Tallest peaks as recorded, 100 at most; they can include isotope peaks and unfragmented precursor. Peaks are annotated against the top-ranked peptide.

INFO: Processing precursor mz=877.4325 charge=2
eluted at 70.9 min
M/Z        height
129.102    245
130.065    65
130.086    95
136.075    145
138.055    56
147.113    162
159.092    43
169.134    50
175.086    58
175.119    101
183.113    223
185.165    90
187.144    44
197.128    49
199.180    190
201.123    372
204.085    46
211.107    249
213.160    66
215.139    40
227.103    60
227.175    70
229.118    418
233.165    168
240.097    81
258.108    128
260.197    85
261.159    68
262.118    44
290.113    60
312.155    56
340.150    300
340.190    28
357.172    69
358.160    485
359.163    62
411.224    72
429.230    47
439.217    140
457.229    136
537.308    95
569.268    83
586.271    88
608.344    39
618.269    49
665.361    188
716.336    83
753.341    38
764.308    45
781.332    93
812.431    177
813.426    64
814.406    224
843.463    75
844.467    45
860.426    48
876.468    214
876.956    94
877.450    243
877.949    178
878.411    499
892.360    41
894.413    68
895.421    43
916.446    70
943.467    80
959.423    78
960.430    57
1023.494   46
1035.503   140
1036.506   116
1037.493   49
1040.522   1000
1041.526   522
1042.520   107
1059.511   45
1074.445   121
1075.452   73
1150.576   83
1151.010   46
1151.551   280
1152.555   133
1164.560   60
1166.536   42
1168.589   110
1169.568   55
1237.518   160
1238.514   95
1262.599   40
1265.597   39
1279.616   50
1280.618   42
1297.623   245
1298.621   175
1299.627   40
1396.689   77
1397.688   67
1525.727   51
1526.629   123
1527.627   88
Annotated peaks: 147.11 is y1+ +K, 260.20 is y2+ +I, 608.34 is y5+ +ANY, 665.36 is y6+ +G, 812.43 is y7+ +F, 943.47 is y8+ +M, 1040.52 is y9+ +P, 1168.59 is y10+ +Q, 1297.62 is y11+ +E, 1396.69 is y12+ +V, 1525.73 is y13+ +E, 229.12 is b2+ +EV, 358.16 is b3+ +E, 457.23 is b4+ +V, 586.27 is b5+ +E, 129.10 is y1-H2O+, 130.09 is y1-NH3+, 1023.49 is y9-NH3+, 1151.55 is y10-NH3+, 1279.62 is y11-H2O+, 211.11 is b2-H2O+, 340.15 is b3-H2O+, 439.22 is b4-H2O+, 201.12 is a2+, 240.10 is EQ-H2O internal, 258.11 is EQ internal, 618.27 is PMFGAN internal, 136.08 is imm Y, 359.16 is b3+ 13C, 1041.53 is y9+ 13C, 1042.52 is y9+ 13C2, 1152.56 is y10-NH3+ 13C, 1280.62 is y11-H2O+ 13C, 1298.62 is y11+ 13C, 1299.63 is y11+ 13C2, 1397.69 is y12+ 13C
Peptide call: EVEVEQPMFGANYIK, probability 90%
Modified residues: none | Chemical formula: C79H120N18O25S | Calculated monoisotopic mass: 1752.8393 Da | Cleavages seen: 11 of 14 | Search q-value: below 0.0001

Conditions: Sample: Nasonia vitripennis. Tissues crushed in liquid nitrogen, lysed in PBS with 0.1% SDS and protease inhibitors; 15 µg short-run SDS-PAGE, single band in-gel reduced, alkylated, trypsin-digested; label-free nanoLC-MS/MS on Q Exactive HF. The peptides come from proteins digested with trypsin. Tandem mass spectra were obtained on Q Exactive HF.